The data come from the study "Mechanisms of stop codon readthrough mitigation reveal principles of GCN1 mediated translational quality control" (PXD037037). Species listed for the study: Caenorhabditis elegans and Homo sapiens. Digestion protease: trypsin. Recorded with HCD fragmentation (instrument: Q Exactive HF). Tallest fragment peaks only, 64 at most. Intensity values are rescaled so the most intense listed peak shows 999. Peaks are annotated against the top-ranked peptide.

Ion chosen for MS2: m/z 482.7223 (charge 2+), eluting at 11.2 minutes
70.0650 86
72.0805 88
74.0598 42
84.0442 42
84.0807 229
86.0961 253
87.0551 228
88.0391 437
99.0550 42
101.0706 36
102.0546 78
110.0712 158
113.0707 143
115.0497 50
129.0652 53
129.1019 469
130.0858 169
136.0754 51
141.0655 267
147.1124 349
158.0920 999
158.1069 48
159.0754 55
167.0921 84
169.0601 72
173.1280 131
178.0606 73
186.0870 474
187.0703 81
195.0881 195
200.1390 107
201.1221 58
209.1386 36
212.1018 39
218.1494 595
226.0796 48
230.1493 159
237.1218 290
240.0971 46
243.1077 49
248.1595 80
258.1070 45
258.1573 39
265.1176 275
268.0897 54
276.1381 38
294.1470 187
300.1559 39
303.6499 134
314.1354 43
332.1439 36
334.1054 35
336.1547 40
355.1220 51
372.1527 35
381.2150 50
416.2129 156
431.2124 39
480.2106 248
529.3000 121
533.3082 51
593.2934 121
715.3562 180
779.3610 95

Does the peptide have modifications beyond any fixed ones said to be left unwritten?
Yes. Modification(s): oxidation on M8.

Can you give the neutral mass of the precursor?
Using (m/z − 1.00728) × 2, the mass is 963.430 Da.

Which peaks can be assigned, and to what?
147.1124 y1 +K, 294.1470 y2 +M(+15.99), 480.2106 y4 +GE, 593.2934 y5 +I, 779.3610 y7 +GE, 186.0870 b2 +NA, 243.1077 b3 +G, 372.1527 b4 +E, 129.1019 y1-H2O, 130.0858 y1-NH3, 230.1493 y2-CH4SO, 276.1381 y2-H2O, 416.2129 y4-CH4SO, 529.3000 y5-CH4SO, 715.3562 y7-CH4SO, 169.0601 b2-NH3, 226.0796 b3-NH3, 355.1220 b4-NH3, 87.0551 a1, 158.0920 a2, 240.0971 internal-AGE-H2O, 258.1070 internal-AGE, 300.1559 internal-GEI, 334.1054 internal-GEM(+15.99), 84.0442 immonium E-H2O, 84.0807 immonium K-NH3, 86.0961 immonium L/I, 102.0546 immonium E

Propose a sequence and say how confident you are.
- NAGEIGEM(+15.99)K | secure

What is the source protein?
Isoform 2 of Y-box-binding protein 3 (YBX3, P16989-2, Homo sapiens), residues 191 to 199.

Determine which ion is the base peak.
What appears at m/z 158.0920 is a2, namely the first 2 residues (NA), charge 1+, minus CO.